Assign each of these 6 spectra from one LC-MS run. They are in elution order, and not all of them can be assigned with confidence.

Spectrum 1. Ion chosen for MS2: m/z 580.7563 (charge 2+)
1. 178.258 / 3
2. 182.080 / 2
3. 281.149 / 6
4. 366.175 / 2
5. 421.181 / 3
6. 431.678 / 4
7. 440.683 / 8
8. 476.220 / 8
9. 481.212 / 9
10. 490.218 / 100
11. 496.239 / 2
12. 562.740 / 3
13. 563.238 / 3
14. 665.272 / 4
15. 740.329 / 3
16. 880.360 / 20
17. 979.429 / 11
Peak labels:
- y1 +Y, 182.080
- y2 +V, 281.149
- y4 +SQ, 496.239
- y6 +PM(+15.99), 740.329
- b4, 421.181
- b6 +PM(+15.99), 665.272
- b8 +SQ, 880.360
- b8^2, 440.683
- b9 +V, 979.429
- b9^2, 490.218
- b8-H2O^2, 431.678
- b9-H2O^2, 481.212
Peptide matches:
- HPDAPM(+15.99)SQVY - 90%
Molecular formula: C50H73N13O17S | Calculated mass: 1159.4968 Da | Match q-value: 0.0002 | Observed mass: 1159.498 Da

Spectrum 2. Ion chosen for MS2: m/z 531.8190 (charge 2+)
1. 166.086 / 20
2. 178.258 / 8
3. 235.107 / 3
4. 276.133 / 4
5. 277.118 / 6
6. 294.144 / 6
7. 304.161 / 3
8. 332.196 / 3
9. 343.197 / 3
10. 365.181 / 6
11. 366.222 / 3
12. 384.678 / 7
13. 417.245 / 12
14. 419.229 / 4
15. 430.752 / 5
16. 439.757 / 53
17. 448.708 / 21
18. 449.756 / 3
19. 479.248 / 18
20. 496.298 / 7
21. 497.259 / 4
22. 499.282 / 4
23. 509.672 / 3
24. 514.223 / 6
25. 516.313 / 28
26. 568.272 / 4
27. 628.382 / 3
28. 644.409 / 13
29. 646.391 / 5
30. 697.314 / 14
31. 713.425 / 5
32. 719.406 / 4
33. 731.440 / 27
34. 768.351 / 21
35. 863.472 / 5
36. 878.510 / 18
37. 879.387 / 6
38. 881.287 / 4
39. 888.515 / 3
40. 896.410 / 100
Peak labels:
- y2 +ER, 304.161
- y3 +L, 417.245
- y4 +V, 516.313
- y5 +K, 644.409
- y6 +S, 731.440
- y6^2, 366.222
- y7 +F, 878.510
- y7^2, 439.757
- y8^2 +L, 496.298
- b3 +ALF, 332.196
- b4 +S, 419.229
- b6 +KV, 646.391
- b8 +LE, 888.515
- y4-NH3, 499.282
- y6-H2O, 713.425
- y7-H2O^2, 430.752
- b6-H2O, 628.382
- internal-FS, 235.107
Peptide matches:
- ALFSKVLER - 99%
Molecular formula: C49H83N13O13 | Calculated mass: 1061.6233 Da | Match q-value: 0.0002 | Species: Homo sapiens | Observed mass: 1061.623 Da
Another precursor seems to contribute: IPNENEAQF/2 at m/z 531.25, with y1 166.086, y2 294.144, y3 365.181, b5 568.272, b6 697.314, b7 768.351, b8 896.410

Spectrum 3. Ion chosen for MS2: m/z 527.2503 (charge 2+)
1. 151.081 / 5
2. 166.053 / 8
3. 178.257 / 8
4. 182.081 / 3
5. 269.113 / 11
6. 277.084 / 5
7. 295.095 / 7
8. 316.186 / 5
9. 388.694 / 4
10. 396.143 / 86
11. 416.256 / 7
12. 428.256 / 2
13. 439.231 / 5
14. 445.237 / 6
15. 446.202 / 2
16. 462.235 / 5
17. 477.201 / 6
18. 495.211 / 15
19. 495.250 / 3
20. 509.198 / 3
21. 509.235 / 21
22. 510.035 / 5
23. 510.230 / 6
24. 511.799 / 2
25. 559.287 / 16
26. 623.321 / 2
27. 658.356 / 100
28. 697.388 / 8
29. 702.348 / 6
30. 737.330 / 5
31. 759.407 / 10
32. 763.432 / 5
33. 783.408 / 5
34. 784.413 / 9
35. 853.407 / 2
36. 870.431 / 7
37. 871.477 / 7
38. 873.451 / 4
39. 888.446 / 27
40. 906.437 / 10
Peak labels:
- y1 +M(+15.99), 166.053
- y2 +E, 295.095
- y3 +T, 396.143
- y4 +V, 495.211
- b4, 446.202
- b5 +L, 559.287
- b6 +V, 658.356
- b7 +T, 759.407
- b8 +E, 888.446
- y2-H2O, 277.084
- y4-H2O, 477.201
- b8-H2O, 870.431
- precursor-CH4SO^2, 495.250
Peptide matches:
- FPSNLVTEM(+15.99) - 99%
Molecular formula: C46H72N10O16S | Calculated mass: 1052.4848 Da | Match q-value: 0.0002 | Species: Homo sapiens | Observed mass: 1052.486 Da

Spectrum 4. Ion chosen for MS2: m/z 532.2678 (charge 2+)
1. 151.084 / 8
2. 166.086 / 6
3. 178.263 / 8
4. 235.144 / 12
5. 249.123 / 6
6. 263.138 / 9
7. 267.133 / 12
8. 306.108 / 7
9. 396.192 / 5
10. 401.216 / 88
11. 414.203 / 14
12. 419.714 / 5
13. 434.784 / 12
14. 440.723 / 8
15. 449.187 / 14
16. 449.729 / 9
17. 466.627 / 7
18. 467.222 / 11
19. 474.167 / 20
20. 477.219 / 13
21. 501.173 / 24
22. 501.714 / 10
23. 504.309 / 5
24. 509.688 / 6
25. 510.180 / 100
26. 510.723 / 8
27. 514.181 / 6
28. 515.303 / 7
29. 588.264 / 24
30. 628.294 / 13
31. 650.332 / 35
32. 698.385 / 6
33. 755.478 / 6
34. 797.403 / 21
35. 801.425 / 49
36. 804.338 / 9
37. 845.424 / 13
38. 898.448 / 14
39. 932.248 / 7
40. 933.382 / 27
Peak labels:
- y1 +F, 166.086
- y2 +T, 267.133
- y3 +F, 414.203
- y6 +KGV, 698.385
- y7 +M(+15.99), 845.424
- b6, 650.332
- b7 +F, 797.403
- b8 +T, 898.448
- b8^2, 449.729
- y2-H2O, 249.123
- y3-H2O, 396.192
- b4-NH3, 477.219
- b8-H2O^2, 440.723
Peptide matches:
- AFM(+15.99)KGVFTF - 99%
Molecular formula: C52H74N10O12S | Calculated mass: 1062.5208 Da | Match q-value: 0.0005 | Species: Homo sapiens | Observed mass: 1062.521 Da

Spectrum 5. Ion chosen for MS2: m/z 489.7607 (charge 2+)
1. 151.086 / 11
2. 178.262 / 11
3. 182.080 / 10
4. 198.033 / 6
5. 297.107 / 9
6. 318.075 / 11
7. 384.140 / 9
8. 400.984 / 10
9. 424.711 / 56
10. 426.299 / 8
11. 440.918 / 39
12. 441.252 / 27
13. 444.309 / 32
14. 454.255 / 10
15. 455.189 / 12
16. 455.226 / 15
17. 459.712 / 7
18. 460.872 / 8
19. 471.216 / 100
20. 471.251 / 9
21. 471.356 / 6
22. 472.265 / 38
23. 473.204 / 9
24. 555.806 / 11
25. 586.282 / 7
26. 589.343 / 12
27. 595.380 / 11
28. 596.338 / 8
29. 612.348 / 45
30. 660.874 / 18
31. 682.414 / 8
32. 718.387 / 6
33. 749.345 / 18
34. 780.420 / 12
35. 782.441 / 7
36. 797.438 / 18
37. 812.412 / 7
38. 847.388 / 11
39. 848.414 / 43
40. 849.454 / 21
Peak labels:
- y1 +Y, 182.080
- y2 +D, 297.107
- y3 +S, 384.140
- b6, 595.380
- b7 +S, 682.414
- b8 +D, 797.438
Peptide matches:
- LPIASISDY - 80%
Observed mass: 977.507 Da

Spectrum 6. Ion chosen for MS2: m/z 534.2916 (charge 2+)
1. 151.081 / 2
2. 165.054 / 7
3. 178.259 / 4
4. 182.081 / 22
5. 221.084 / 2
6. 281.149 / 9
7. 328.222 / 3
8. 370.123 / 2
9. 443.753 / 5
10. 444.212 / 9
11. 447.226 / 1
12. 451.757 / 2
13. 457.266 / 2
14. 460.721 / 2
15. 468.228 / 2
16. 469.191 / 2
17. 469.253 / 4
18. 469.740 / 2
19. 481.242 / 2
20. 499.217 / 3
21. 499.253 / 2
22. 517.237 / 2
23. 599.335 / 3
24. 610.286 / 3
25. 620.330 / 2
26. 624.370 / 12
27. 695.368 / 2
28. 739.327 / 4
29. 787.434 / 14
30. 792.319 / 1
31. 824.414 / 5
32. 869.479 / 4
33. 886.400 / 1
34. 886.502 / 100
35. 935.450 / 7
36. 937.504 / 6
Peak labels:
- y1 +Y, 182.081
- y2 +V, 281.149
- y3 +Y, 444.212
- b6, 624.370
- b7 +Y, 787.434
- b8 +V, 886.502
- b8-NH3, 869.479
Peptide matches:
- LPLNSVYVY - 90%
Molecular formula: C52H78N10O14 | Calculated mass: 1066.5699 Da | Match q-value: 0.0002 | Species: Homo sapiens | Observed mass: 1066.569 Da

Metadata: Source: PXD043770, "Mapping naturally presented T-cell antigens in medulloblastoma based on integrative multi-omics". Sample organism: Homo sapiens. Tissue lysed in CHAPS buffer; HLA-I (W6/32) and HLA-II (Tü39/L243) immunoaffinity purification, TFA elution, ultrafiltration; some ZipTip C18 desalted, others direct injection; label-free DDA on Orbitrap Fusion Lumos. Sample conditions: material: brain tumor tissue; clinical group: medulloblastoma; extract: HLA class I immunoprecipitation (W6/32). The peptides under study were measured in the absence of a protease digestion step. Recorded with CID fragmentation (instrument: Orbitrap Fusion Lumos).